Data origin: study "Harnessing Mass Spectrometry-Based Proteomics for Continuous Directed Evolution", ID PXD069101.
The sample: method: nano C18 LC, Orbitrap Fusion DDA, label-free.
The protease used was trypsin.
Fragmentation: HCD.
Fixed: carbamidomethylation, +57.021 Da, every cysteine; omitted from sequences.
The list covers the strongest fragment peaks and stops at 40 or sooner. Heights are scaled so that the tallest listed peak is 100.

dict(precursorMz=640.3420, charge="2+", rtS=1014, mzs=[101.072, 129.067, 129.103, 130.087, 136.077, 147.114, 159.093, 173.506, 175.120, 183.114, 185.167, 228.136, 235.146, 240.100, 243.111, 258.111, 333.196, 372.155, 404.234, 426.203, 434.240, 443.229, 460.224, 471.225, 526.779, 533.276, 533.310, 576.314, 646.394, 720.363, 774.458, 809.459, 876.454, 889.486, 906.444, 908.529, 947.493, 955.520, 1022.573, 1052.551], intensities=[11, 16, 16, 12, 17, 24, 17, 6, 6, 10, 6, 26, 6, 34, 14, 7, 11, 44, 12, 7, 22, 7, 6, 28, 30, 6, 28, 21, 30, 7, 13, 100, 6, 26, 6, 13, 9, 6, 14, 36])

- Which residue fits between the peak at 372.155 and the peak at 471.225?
  A gap of 99.070 fits valine (V), residue mass 99.068.

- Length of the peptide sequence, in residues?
  It contains 11 residues.

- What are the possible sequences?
  [+42.0106]-SQNVYIVSTAR - very strong

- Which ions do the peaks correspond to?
  101.072 -> immonium Q; 136.077 -> immonium Y; 175.120 -> y1+; 240.100 -> b2-H2O+; 243.111 -> int QN; 258.111 -> b2+; 372.155 -> b3+; 434.240 -> y4+; 443.229 -> a4+; 471.225 -> b4+; 533.310 -> y5+; 646.394 -> y6+; 809.459 -> y7+; 908.529 -> y8+; 1022.573 -> y9+

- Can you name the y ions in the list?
  y1, y4, y5, y6, y7, y8 and y9.

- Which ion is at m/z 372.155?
  At m/z 372.155: b3+, corresponding to the first 3 residues (SQN), charge 1+.